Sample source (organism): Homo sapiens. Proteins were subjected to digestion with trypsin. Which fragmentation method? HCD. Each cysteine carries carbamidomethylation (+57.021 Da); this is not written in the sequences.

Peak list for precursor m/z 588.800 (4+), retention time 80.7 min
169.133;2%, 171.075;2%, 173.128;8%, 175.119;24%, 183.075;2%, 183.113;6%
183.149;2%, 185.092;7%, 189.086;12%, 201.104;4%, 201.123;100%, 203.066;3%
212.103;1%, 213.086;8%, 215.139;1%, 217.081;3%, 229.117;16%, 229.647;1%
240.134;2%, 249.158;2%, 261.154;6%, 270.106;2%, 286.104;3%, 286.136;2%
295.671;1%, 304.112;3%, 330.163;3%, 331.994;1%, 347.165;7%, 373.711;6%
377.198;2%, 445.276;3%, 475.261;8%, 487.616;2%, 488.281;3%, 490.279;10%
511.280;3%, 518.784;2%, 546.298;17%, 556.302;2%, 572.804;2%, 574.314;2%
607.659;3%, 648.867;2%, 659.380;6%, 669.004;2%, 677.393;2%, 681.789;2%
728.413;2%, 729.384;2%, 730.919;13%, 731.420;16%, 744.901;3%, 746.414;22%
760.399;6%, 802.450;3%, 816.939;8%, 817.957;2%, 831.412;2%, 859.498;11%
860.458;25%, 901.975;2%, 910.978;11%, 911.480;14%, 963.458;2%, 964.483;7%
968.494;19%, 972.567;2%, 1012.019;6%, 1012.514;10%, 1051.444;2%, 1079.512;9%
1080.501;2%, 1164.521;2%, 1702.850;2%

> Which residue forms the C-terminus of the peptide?
Arginine (R)

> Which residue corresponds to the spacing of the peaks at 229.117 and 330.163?
Subtraction gives 101.046, which matches the residue mass of threonine (T) (101.048).

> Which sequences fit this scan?
DITSDTSGDFRNALLSLAKGDR (prob. 0.99)

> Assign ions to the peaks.
- 175.119: y(1)
- 347.165: y(3)
- 475.261: y(4)
- 546.298: y(5)
- 659.380: y(6)
- 746.414: y(7)
- 373.711: y(7)++
- 859.498: y(8)
- 730.919: y(13)++
- 487.616: y(13)+++
- 816.939: y(15)++
- 860.458: y(16)++
- 910.978: y(17)++
- 607.659: y(17)+++
- 968.494: y(18)++
- 1012.019: y(19)++
- 229.117: b(2)
- 330.163: b(3)
- 729.384: y(7)-NH3
- 648.867: y(12)-NH3++
- 901.975: y(17)-H2O++
- 201.123: a(2)
- 171.075: internal TS-H2O
- 189.086: internal TS
- 203.066: internal SD
- 215.139: internal IT
- 217.081: internal DT
- 286.104: internal TSD-H2O
- 304.112: internal TSD
- 731.420: y(13)++ M+1
- 911.480: y(17)++ M+1
- 1012.514: y(19)++ M+1

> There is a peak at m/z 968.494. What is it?
Assignment for m/z 968.494: y(18)++, i.e. the last 18 residues (DTSGDFRNALLSLAKGDR), charge 2+.

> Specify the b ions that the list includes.
b2 and b3.

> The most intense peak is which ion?
The peak at m/z 201.123 belongs to a(2), i.e. the first 2 residues (DI), charge 1+, minus CO.